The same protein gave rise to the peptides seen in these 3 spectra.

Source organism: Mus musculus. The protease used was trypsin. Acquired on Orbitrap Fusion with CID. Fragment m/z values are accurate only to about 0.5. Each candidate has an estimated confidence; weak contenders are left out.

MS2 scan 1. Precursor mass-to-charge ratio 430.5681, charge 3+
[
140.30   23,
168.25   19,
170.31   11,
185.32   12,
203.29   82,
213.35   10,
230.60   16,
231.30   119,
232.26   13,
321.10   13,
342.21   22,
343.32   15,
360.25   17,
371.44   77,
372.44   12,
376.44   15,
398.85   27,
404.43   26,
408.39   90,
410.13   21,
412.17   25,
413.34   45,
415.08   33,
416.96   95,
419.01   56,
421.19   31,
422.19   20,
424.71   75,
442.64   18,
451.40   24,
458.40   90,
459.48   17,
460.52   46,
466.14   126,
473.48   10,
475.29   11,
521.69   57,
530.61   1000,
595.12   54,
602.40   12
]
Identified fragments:
- y3, 371.44
- y4, 458.40
- y6(2+), 466.14
- y7(2+), 530.61
- y8(2+), 595.12
- b2, 231.30
- b5(2+), 416.96
- b6(2+), 460.52
- b3-H2O, 342.21
- a2, 203.29
- y3 iso1, 372.44
- y4 iso1, 459.48
Peptide call: TEEDK[TMT6plex]SPVR [99%]

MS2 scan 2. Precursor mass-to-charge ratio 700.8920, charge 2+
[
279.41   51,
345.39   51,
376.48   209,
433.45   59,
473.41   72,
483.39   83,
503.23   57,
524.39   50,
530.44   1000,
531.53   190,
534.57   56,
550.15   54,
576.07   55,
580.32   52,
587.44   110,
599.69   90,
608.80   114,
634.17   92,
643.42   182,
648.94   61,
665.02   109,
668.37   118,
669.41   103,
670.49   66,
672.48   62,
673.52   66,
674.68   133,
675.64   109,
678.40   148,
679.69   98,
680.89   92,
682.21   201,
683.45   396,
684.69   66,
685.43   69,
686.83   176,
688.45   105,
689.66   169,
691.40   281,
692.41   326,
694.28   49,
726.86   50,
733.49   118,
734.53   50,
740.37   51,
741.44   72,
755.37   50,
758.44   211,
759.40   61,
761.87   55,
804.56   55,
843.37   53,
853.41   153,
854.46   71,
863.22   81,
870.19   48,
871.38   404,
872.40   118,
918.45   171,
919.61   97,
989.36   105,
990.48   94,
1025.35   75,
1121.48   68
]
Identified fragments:
- y1, 376.48
- y2, 433.45
- y3, 530.44
- y4, 643.42
- y5, 758.44
- y6, 918.45
- y7, 989.36
- y9(2+), 580.32
- y10(2+), 608.80
- b6, 483.39
- b9, 871.38
- b11, 1025.35
- y5-NH3, 741.44
- b9-H2O, 853.41
- y3 iso1, 531.53
- y5 iso1, 759.40
- b9-H2O iso1, 854.46
- b9 iso1, 872.40
- y6 iso1, 919.61
Peptide call: ALGGLAC[Carbamidomethyl]DLPGK[TMT6plex] [99%]

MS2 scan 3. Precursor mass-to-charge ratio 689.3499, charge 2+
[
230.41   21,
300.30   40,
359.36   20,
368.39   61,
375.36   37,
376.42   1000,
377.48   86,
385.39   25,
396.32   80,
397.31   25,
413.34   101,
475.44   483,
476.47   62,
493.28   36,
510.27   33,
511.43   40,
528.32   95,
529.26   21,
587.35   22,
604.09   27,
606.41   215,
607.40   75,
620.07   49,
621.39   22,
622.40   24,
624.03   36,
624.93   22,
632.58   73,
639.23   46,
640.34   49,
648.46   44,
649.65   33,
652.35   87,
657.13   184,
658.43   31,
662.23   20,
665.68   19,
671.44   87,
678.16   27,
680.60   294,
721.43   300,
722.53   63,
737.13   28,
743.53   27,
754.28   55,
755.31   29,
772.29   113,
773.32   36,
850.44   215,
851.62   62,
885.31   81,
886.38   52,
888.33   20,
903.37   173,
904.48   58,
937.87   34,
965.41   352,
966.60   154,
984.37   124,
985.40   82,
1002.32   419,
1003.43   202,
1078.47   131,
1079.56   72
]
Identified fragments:
- y1, 376.42
- y2, 475.44
- y3, 606.41
- y4, 721.43
- y5, 850.44
- y6, 965.41
- y7, 1078.47
- b4, 300.30
- b5, 413.34
- b6, 528.32
- b7, 657.13
- b8, 772.29
- b9, 903.37
- b10, 1002.32
- b5-NH3, 396.32
- b6-H2O, 510.27
- b7-H2O, 639.23
- b7-NH3, 640.34
- b8-H2O, 754.28
- b9-H2O, 885.31
- b10-H2O, 984.37
- precursor-H2O(2+), 680.60
- y1 iso1, 377.48
- b5-NH3 iso1, 397.31
- y2 iso1, 476.47
- b6 iso1, 529.26
- y3 iso1, 607.40
- y4 iso1, 722.53
- b8 iso1, 773.32
- y5 iso1, 851.62
- b9 iso1, 904.48
- y6 iso1, 966.60
- b10 iso1, 1003.43
- y7 iso1, 1079.56
Peptide call: GGGQLDEDMVK[TMT6plex] [99%]

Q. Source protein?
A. Mesothelin (Msln, Q61468).

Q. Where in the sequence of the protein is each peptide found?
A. ALGGLACDLPGK (186-197), GGGQLDEDMVK (423-433), TEEDKSPVR (554-562).

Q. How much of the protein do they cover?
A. Sequence coverage is 5% (32 of 625 residues).